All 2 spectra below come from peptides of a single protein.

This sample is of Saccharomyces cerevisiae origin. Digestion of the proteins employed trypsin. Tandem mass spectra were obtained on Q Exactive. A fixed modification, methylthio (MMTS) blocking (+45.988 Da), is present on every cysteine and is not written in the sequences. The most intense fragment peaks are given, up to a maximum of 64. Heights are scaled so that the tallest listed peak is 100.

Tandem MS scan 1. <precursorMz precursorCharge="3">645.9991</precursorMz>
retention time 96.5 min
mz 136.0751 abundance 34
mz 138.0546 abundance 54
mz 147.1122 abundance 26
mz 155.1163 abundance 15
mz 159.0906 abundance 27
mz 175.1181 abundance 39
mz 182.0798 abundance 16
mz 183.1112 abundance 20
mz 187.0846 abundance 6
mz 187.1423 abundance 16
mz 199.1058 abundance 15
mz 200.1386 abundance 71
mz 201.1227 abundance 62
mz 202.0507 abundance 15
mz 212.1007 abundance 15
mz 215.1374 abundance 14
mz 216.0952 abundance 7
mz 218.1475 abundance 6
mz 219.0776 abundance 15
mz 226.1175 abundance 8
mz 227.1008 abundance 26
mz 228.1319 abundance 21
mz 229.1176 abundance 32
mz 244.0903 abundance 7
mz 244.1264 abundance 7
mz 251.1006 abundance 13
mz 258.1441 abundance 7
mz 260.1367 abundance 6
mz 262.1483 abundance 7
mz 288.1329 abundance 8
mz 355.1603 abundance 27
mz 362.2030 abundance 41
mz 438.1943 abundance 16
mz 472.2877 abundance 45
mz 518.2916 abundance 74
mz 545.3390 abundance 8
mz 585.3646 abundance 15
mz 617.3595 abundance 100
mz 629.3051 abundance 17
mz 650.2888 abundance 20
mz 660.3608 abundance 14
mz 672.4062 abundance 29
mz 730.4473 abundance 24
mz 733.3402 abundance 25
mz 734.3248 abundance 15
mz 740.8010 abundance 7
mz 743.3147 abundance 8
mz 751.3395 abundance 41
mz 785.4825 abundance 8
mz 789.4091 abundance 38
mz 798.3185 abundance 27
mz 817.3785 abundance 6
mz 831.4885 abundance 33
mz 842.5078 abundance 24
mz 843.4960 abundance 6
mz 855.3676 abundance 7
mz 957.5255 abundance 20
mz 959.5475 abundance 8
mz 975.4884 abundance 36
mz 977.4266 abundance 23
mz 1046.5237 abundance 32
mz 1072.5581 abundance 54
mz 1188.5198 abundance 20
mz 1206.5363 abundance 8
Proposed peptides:
  KFDQMTPEQTIVGVSQK [firm, 98%]
Peaks accounted for: 147.1122 = y1 | 226.1175 = internal-GVS-H2O | 244.1264 = internal-GVS | 258.1441 = y2-NH3 | 355.1603 = internal-PEQ | 362.2030 = y3 | 518.2916 = y5 | 617.3595 = y6 | 650.2888 = b5 | 730.4473 = y7 | 733.3402 = b6-H2O | 734.3248 = b6-NH3 | 751.3395 = b6 | 831.4885 = y8 | 959.5475 = y9 | 977.4266 = b8 | 1188.5198 = b10-H2O | 1206.5363 = b10

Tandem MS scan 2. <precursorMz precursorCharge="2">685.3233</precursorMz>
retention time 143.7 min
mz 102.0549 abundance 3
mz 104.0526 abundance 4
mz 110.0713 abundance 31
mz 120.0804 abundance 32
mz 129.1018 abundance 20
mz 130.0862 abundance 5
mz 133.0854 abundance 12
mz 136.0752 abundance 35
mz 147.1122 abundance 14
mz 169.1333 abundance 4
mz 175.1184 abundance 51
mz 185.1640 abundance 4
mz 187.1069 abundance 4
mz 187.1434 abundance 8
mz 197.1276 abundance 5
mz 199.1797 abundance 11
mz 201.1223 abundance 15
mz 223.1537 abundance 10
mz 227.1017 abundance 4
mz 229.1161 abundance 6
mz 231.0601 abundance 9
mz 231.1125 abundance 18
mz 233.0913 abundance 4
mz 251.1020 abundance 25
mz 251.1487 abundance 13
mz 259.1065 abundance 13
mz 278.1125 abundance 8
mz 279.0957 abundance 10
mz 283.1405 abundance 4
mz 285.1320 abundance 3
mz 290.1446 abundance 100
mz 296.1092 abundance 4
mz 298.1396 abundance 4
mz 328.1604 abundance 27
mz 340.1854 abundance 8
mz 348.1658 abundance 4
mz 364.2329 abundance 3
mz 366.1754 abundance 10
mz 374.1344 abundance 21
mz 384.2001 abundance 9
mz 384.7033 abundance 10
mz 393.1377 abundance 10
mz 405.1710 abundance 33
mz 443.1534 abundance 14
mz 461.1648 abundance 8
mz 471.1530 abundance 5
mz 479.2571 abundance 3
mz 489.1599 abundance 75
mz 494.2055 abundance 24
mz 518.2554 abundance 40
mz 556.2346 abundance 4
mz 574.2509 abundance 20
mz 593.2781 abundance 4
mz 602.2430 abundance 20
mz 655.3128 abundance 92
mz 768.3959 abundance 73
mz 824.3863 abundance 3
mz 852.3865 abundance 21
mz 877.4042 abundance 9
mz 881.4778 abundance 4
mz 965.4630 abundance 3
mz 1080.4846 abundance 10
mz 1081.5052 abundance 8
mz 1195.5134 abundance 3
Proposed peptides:
  [Gln->pyro-Glu]-QFDDILHIDDR [firm, 99%]
Peaks accounted for: 110.0713 = H immonium | 120.0804 = F immonium | 175.1184 = y1 | 201.1223 = internal-DI-CO | 223.1537 = internal-LH-CO | 229.1161 = internal-DI | 231.0601 = internal-DD | 231.1125 = a2 | 251.1487 = internal-LH | 259.1065 = b2 | 290.1446 = y2 | 328.1604 = y5 2+ | 364.2329 = internal-ILH | 366.1754 = internal-HID | 374.1344 = b3 | 384.7033 = y6 2+ | 405.1710 = y3 | 461.1648 = a4 | 471.1530 = b4-H2O | 479.2571 = internal-DILH | 489.1599 = b4 | 518.2554 = y4 | 574.2509 = a5 | 602.2430 = b5 | 655.3128 = y5 | 768.3959 = y6 | 824.3863 = a7 | 852.3865 = b7 | 881.4778 = y7 | 965.4630 = b8 | 1195.5134 = b10

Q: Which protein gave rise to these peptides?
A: Vacuolar import and degradation protein 27 (VID27, P40157).

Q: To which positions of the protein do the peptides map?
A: QFDDILHIDDR (364-374), KFDQMTPEQTIVGVSQK (523-539).

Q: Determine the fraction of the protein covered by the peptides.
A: They account for 28 of the protein's 782 residues (4%).